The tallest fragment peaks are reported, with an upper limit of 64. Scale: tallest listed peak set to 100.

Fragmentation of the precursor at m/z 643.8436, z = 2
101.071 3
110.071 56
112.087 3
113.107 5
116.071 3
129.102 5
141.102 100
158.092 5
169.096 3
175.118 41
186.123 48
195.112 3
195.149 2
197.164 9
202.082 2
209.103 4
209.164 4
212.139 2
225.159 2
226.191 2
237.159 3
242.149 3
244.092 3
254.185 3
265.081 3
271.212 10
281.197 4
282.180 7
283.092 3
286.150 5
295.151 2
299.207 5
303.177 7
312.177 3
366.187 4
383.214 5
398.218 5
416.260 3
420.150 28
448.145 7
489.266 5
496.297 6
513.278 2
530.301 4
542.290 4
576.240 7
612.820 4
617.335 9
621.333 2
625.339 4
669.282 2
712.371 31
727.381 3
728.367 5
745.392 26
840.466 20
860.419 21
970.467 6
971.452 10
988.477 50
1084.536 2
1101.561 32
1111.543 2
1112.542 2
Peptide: (cam)-KLQDQSNIQR [moderate]; K(cam)LQDQSNIQR [very weak]
Precursor neutral mass: 1285.673 Da
Identified fragments (first sequence): 101.071 imm. Q, 112.087 imm. R-NH3, 158.092 y(1)-NH3, 175.118 y(1), 186.123 b(1), 202.082 int SN, 242.149 int LQ, 244.092 int QD, 271.212 a(2), 281.197 b(2)-H2O, 282.180 b(2)-NH3, 286.150 y(2)-NH3, 299.207 b(2), 303.177 y(2), 416.260 y(3), 513.278 y(4)-NH3, 530.301 y(4), 542.290 b(4), 617.335 y(5), 727.381 y(6)-H2O, 728.367 y(6)-NH3, 745.392 y(6), 860.419 y(7), 970.467 y(8)-H2O, 971.452 y(8)-NH3, 988.477 y(8), 1084.536 y(9)-NH3, 1101.561 y(9)

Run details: The sample was prepared from Rattus norvegicus. Recorded for this sample: method: nanoLC-MS/MS, data-dependent acquisition, label-free. Cleaved with trypsin.